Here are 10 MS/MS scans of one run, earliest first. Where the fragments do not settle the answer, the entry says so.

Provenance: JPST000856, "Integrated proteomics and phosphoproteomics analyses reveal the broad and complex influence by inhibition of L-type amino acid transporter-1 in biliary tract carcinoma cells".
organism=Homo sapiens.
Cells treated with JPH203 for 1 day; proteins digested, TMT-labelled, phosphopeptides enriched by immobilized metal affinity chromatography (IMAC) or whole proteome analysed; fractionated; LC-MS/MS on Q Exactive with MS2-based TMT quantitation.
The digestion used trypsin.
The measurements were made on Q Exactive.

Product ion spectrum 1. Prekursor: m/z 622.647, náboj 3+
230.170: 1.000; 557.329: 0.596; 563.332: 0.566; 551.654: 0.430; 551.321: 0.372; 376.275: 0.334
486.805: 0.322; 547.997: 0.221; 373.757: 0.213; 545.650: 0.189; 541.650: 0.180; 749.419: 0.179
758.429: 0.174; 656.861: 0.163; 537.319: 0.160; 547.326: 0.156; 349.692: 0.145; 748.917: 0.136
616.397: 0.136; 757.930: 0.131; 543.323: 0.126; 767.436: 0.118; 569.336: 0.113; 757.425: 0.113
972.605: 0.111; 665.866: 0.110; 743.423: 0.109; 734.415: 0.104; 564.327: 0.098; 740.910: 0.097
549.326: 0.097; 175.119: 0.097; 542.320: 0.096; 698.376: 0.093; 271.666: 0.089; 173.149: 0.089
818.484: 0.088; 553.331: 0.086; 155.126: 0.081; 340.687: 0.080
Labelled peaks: y1 +K[TMT6plex] at 376.275 | y4 2+ +LTR at 373.757 | y6 +PE at 972.605 | y6 2+ at 486.805 | y3-NH3 at 616.397 | b3-H3PO4 at 542.320 | b3-H3PO4 2+ at 271.666 | cleaved tag at 230.170
Matches:
  [TMT6plex]-SS[Phospho]RSS[Phospho]PELTRK[TMT6plex] (very weak)
  [TMT6plex]-S[Phospho]SRSS[Phospho]PELTRK[TMT6plex] (very weak)
  [TMT6plex]-S[Phospho]SRS[Phospho]SPELTRK[TMT6plex] (very weak)
  [TMT6plex]-SS[Phospho]RS[Phospho]SPELTRK[TMT6plex] (very weak)
Observed mass: 1864.919 Da

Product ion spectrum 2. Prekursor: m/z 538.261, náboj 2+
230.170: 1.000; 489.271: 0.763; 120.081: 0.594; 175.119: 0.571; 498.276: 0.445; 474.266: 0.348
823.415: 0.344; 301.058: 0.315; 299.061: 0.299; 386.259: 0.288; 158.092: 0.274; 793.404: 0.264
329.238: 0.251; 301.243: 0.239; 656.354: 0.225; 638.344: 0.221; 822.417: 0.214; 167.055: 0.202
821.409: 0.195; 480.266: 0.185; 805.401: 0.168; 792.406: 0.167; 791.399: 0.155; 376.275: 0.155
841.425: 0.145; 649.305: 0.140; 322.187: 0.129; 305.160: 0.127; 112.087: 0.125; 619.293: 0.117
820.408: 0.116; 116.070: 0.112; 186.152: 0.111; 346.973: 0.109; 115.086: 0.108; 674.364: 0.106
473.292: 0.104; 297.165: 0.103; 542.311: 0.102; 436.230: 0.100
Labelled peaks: y1 +R at 175.119 | y2 +F at 322.187 | y3 +N at 436.230 | b1 +[TMT6plex]-V at 329.238 | b2 +G at 386.259 | b3 +S at 473.292 | y1-NH3 at 158.092 | y2-NH3 at 305.160 | y6-H3PO4 at 649.305 | b4-H3PO4 at 542.311 | b5-H3PO4 at 656.354 | a1 at 301.243 | precursor-H3PO4 2+ at 489.271 | R-NH3 immonium at 112.087 | F immonium at 120.081 | cleaved tag at 230.170
Matches:
  [TMT6plex]-VGSS[Phospho]NFR (very strong)
Molecular formula: C40[13C]4H72N12[15N]O16P; Explained intensity: 52%; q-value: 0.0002; Observed mass: 1074.507 Da; Order not shown by the fragments: none

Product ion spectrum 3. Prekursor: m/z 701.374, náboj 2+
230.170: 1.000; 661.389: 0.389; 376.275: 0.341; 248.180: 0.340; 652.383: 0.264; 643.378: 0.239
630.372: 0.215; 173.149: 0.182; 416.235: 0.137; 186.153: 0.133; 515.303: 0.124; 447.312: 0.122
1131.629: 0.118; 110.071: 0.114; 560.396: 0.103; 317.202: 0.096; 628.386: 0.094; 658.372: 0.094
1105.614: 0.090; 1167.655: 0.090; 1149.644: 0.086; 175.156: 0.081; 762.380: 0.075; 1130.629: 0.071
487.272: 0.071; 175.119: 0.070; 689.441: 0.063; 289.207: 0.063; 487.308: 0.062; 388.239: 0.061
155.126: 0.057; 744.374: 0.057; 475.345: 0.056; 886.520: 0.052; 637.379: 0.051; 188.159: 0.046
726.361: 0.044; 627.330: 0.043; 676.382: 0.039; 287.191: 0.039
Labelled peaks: y1 +K[TMT6plex] at 376.275 | y2 +A at 447.312 | y3 +L at 560.396 | y4 +E at 689.441 | b1 +[TMT6plex]-S at 317.202 | y6-H3PO4 at 886.520 | b3-H3PO4 at 487.272 | b5-H3PO4 at 744.374 | a1 at 289.207 | precursor-H3PO4 2+ at 652.383 | cleaved tag at 230.170
Matches:
  [TMT6plex]-STS[Phospho]QELAK[TMT6plex] (moderate)
  [TMT6plex]-ST[Phospho]SQELAK[TMT6plex] (very weak)
Observed mass: 1400.733 Da

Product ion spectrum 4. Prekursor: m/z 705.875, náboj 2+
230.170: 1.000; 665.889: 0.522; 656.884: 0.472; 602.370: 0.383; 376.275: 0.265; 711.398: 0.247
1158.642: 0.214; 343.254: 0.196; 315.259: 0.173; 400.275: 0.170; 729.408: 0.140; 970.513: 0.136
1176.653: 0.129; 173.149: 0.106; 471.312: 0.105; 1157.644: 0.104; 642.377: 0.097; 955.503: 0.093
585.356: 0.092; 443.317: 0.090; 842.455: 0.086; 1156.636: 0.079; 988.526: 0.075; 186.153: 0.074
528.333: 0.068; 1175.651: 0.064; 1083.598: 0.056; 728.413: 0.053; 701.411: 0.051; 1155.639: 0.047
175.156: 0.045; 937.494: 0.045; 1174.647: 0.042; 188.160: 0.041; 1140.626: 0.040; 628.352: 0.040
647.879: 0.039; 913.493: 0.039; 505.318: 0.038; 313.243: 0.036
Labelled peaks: y1 +K[TMT6plex] at 376.275 | y2 +E at 505.318 | y3 +P at 602.370 | b1 +[TMT6plex]-L at 343.254 | b2 +G at 400.275 | b3 +A at 471.312 | b4 +G at 528.333 | b5 +G at 585.356 | b6 +G at 642.377 | y5-H3PO4 at 728.413 | y7-H3PO4 at 842.455 | y8-H3PO4 at 913.493 | y9-H3PO4 at 970.513 | b7-H3PO4 at 711.398 | b9-H3PO4 at 937.494 | a1 at 315.259 | a3 at 443.317 | precursor-H3PO4 2+ at 656.884 | cleaved tag at 230.170
Matches:
  [TMT6plex]-LGAGGGS[Phospho]PEK[TMT6plex] (very strong)
Molecular formula: C52[13C]8H102N13[15N]2O21P; Explained intensity: 65%; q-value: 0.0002; Observed mass: 1409.735 Da; Order not shown by the fragments: none

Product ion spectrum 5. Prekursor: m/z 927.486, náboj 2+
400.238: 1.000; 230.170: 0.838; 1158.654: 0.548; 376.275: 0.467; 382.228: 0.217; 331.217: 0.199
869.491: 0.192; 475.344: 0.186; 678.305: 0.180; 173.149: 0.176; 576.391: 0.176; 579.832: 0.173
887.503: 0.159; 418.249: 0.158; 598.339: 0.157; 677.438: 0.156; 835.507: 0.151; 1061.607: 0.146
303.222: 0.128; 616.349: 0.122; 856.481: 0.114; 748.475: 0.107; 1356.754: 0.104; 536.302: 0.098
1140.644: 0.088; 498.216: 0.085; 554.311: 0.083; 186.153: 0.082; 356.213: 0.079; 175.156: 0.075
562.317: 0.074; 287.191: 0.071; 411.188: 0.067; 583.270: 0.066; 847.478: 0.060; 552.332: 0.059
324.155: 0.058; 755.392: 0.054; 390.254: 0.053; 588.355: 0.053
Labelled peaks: y1 +K[TMT6plex] at 376.275 | y2 +V at 475.344 | y3 +T at 576.391 | y4 +T at 677.438 | y5 +A at 748.475 | y6 +S at 835.507 | y8 +PE at 1061.607 | y9 +P at 1158.654 | y9 2+ at 579.832 | y11 +PT at 1356.754 | b1 +[TMT6plex]-T at 331.217 | b2 +S[Phospho] at 498.216 | y9-H2O at 1140.644 | b2-H3PO4 at 400.238 | b4-H3PO4 at 598.339 | b4-H2O at 678.305 | a1 at 303.222 | int. PPE at 324.155 | int. PPES at 411.188 | int. PPESAT at 583.270 | cleaved tag at 230.170
Matches:
  [TMT6plex]-TS[Phospho]PTPPESATTVK[TMT6plex] (very strong)
Molecular formula: C72[13C]8H135N16[15N]2O29P; Explained intensity: 72%; Observed mass: 1852.957 Da; Order not shown by the fragments: P3-T4, P6-E7

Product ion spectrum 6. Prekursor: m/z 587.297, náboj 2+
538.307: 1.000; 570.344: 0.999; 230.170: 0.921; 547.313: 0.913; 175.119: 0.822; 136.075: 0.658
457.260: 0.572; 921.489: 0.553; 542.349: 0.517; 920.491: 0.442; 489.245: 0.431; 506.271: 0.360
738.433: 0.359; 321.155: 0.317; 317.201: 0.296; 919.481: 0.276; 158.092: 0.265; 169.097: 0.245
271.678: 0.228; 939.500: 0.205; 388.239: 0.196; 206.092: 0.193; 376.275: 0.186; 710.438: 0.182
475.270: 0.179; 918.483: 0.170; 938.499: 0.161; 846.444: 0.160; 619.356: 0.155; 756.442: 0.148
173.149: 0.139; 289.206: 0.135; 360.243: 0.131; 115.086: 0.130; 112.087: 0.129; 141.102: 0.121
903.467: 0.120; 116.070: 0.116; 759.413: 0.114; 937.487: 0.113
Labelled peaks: y1 +R at 175.119 | y4 +PAY at 506.271 | y5 +L at 619.356 | b1 +[TMT6plex]-S at 317.201 | b2 +A at 388.239 | y1-NH3 at 158.092 | y2-NH3 at 321.155 | y4-NH3 at 489.245 | y7-H3PO4 at 759.413 | b3-H3PO4 at 457.260 | b4-H3PO4 at 570.344 | b6-H3PO4 at 738.433 | a1 at 289.206 | a2 at 360.243 | precursor-H3PO4 2+ at 538.307 | int. PA-CO at 141.102 | int. PA at 169.097 | R-NH3 immonium at 112.087 | Y immonium at 136.075 | cleaved tag at 230.170
Matches:
  [TMT6plex]-SAS[Phospho]LPAYR (very strong)
Molecular formula: C46[13C]4H82N12[15N]O17P; Explained intensity: 62%; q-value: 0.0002; Observed mass: 1172.579 Da; Order not shown by the fragments: P5-Y7

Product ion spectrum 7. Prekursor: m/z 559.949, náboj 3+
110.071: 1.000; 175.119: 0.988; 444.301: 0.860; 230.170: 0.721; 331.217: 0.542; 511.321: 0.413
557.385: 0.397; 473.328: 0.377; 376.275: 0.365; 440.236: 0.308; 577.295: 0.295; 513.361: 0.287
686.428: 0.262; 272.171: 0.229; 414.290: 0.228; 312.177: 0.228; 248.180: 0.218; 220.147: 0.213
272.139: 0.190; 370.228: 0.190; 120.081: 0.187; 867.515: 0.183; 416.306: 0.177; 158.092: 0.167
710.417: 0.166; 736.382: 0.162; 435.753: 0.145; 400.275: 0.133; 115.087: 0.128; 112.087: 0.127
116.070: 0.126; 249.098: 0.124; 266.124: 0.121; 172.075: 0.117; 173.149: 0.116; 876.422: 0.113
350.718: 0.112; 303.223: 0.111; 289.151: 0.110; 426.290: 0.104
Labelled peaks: y1 +R at 175.119 | y2 +H at 312.177 | y3 +Q at 440.236 | y4 +H at 577.295 | y4 2+ at 289.151 | b1 +[TMT6plex]-T at 331.217 | b2 +I at 444.301 | b3 +L at 557.385 | b4 +E at 686.428 | y1-NH3 at 158.092 | b2-H2O at 426.290 | a1 at 303.223 | a2 at 416.306 | int. HQ at 266.124 | H immonium at 110.071 | R-NH3 immonium at 112.087 | F immonium at 120.081 | cleaved tag at 230.170
Matches:
  [TMT6plex]-TILETS[Phospho]FHQHR (moderate)
  [TMT6plex]-TILET[Phospho]SFHQHR (very weak)
Observed mass: 1676.825 Da

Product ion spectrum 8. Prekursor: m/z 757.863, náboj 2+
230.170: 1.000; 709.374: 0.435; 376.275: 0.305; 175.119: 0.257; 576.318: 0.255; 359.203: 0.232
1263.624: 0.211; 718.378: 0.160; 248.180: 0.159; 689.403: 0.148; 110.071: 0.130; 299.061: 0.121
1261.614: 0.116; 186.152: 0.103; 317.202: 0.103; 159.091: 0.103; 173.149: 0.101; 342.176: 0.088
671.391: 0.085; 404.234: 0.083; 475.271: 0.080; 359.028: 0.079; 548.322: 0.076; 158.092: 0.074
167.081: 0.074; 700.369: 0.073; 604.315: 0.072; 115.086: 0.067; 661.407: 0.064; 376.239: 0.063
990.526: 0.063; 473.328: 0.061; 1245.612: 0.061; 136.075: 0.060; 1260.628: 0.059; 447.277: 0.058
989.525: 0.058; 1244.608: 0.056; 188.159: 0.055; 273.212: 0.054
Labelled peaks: y1 +R at 175.119 | y3 +PS at 359.203 | b1 +[TMT6plex]-S at 317.202 | b2 +S at 404.234 | b3 +A at 475.271 | b4 +T at 576.318 | b5 +L at 689.403 | b7 +WN at 989.525 | y1-NH3 at 158.092 | y3-NH3 at 342.176 | b5-H2O at 671.391 | a2 at 376.239 | a3 at 447.277 | a4 at 548.322 | a5 at 661.407 | W immonium at 159.091 | cleaved tag at 230.170 | b7 iso1 at 990.526
Matches:
  [TMT6plex]-SSATLWNS[Phospho]PSR (very strong)
Molecular formula: C59[13C]4H101N17[15N]O23P; Explained intensity: 52%; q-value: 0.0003; Observed mass: 1513.711 Da; Order not shown by the fragments: W6-N7, P9-S10

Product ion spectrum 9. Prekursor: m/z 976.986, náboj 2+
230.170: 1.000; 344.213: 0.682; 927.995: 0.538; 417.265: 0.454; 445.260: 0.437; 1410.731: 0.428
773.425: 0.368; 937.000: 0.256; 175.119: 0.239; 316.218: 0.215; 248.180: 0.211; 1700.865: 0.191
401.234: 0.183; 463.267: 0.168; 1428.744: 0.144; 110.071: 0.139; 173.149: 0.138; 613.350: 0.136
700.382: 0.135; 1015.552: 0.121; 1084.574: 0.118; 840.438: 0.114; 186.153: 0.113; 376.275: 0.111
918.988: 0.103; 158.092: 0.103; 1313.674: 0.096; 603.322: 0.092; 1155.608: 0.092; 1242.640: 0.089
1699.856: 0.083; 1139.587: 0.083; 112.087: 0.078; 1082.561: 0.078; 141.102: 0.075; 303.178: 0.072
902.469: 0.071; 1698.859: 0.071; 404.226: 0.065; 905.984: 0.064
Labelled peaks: y1 +R at 175.119 | y3 +AG at 303.178 | y4 +T at 404.226 | y6 +AQ at 603.322 | y8 +GL at 773.425 | y9 +E at 902.469 | y10 +L at 1015.552 | b1 +[TMT6plex]-N at 344.213 | b2 +T at 445.260 | b4 +PA at 613.350 | b5 +S at 700.382 | y1-NH3 at 158.092 | y11-H3PO4 at 1084.574 | y12-H3PO4 at 1155.608 | y13-H3PO4 at 1242.640 | y14-H3PO4 at 1313.674 | y15-H3PO4 at 1410.731 | b7-H3PO4 at 840.438 | b9-H3PO4 at 1082.561 | b10-H3PO4 at 1139.587 | a1 at 316.218 | a2 at 417.265 | precursor-H3PO4 2+ at 927.995 | R-NH3 immonium at 112.087 | cleaved tag at 230.170
Matches:
  [TMT6plex]-NTPASAS[Phospho]LEGLAQTAGR (very strong)
Molecular formula: C75[13C]4H135N23[15N]O31P; Explained intensity: 74%; Observed mass: 1951.957 Da; Order not shown by the fragments: P3-A4, A6-S7, G10-L11, A12-Q13, A15-G16

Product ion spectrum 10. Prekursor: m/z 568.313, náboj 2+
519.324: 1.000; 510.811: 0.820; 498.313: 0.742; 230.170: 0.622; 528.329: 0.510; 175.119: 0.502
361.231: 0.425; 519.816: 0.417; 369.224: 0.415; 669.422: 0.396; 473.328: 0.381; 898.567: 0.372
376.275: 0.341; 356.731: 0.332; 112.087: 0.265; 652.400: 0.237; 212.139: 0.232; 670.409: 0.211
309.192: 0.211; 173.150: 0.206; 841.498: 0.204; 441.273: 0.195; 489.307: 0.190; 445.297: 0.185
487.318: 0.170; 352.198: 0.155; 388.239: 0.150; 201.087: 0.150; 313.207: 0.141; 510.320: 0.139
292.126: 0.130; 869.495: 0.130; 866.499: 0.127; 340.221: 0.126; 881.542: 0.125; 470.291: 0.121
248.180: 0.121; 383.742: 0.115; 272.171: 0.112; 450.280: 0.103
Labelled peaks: y1 +R at 175.119 | y2 +P at 272.171 | y3 +P at 369.224 | b2 +[TMT6plex]-TR at 487.318 | y3-NH3 at 352.198 | b2-NH3 at 470.291 | b4-H3PO4 at 669.422 | b5-H3PO4 2+ at 383.742 | precursor-H3PO4 2+ at 519.324 | R-NH3 immonium at 112.087 | cleaved tag at 230.170
Matches:
  [TMT6plex]-TRLS[Phospho]PPR (very strong)
Molecular formula: C43[13C]4H84N14[15N]O15P; Explained intensity: 34%; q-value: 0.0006; Observed mass: 1134.611 Da; Order not shown by the fragments: T1-R2, L3-S4